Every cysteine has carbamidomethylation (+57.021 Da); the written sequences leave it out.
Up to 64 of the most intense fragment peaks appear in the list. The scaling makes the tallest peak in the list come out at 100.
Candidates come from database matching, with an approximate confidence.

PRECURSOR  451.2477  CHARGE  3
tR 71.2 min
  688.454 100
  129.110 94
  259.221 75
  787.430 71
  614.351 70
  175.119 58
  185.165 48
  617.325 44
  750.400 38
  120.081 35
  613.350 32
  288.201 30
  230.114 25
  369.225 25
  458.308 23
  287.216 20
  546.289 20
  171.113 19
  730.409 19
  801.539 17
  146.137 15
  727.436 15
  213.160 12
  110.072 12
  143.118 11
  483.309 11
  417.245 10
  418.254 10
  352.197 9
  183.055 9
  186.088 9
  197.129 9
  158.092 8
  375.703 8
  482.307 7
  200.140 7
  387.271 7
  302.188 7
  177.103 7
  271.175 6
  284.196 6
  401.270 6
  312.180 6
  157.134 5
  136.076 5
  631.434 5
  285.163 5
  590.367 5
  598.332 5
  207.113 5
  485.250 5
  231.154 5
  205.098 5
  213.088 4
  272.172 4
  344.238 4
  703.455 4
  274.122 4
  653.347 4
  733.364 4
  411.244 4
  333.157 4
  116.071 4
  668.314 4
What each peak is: 110.072 (immonium H) | 120.081 (immonium F) | 158.092 (y1-NH3) | 175.119 (y1) | 312.180 (y2) | 375.703 (y6++) | 411.244 (y3) | 653.347 (y5) | 733.364 (y6-NH3) | 750.400 (y6)
Possible identities:
- VGFANLPNQVHR | 85%
Modified residues: none
Elemental formula: C60H94N20O16
Matched intensity: 15%
Cleavages seen: 5 of 11
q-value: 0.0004
Protein: Septin-2 (SEPTIN2, Q15019)
Specificity: one end was not made by the enzyme
Order not fixed by the main ion series: V1-L6, N8-Q9

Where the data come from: Species of origin: Homo sapiens. Experimental condition: material: brain tissue, entorhinal cortex; clinical group: Alzheimer's disease (Braak stage III-IV); extract: NAS-d3 chemical acetylation, unenriched peptides (global proteome and acetylome). The protease used was trypsin. Fragmentation by HCD; spectra measured on Q Exactive HF.